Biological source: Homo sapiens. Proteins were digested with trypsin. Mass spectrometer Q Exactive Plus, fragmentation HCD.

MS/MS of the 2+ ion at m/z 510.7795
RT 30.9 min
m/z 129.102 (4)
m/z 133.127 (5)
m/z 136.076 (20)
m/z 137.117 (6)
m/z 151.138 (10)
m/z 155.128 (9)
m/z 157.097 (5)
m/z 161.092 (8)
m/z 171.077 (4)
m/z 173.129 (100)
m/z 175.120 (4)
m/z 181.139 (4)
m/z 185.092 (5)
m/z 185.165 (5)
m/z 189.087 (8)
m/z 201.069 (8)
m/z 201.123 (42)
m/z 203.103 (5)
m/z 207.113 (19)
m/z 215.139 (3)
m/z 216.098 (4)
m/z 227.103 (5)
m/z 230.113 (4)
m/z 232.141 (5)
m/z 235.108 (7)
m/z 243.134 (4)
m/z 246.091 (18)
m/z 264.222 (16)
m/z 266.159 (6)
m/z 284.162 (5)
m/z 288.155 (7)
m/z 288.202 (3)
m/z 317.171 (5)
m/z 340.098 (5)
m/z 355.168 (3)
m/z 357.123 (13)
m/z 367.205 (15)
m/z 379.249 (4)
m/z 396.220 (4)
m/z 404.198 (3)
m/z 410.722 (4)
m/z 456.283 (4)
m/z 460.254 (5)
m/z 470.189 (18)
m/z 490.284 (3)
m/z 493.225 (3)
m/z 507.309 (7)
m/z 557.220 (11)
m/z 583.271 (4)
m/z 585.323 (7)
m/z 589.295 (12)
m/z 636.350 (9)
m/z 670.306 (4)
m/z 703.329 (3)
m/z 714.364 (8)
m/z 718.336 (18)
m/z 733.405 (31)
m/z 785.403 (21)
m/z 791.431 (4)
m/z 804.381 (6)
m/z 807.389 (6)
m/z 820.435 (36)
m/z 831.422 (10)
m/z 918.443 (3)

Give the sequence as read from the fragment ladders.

The neutral mass is 1019.544 Da for the 2+ precursor at m/z 510.7795.

y fragments, read from the C-terminus, starting with one water and one proton (19.018):
y1 151.138: +132.120 = K(+4.03)
y2 264.222: +113.084 = L/I
y3 379.249: +115.027 = D
y4 507.309: +128.060 = Q
y5 636.350: +129.041 = E
y6 733.405: +97.055 = P
y7 820.435: +87.030 = S
Whole peptide (MH+) minus the last y ion: 200.12 = a gap, perhaps L/I + S, or T + V

Here is the b series, read from the N-terminus and starting from a proton (1.007):
b2 201.123: +200.116 = a gap, perhaps L/I + S, or T + V
b3 288.155: +87.032 = S

What the steps support is [200.116 Da]SPEQDLK(+4); they leave the rest open. Read L as L or I.

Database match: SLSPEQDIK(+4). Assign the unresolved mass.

200.116 = SL (calculated 200.116)
Calculated mass 1019.544 Da; observed 1019.544 Da.

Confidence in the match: 99%
Ion assignments: 133.127 y(1)-H2O, 151.138 y(1), 157.097 internal SP-CO, 173.129 a(2), 185.092 internal SP, 201.123 b(2), 227.103 internal PE, 264.222 y(2), 288.155 b(3), 367.205 y(6)^2, 379.249 y(3), 410.722 y(7)^2, 470.189 internal PEQD, 490.284 y(4)-NH3, 507.309 y(4), 583.271 internal PEQDI, 636.350 y(5), 733.405 y(6), 820.435 y(7)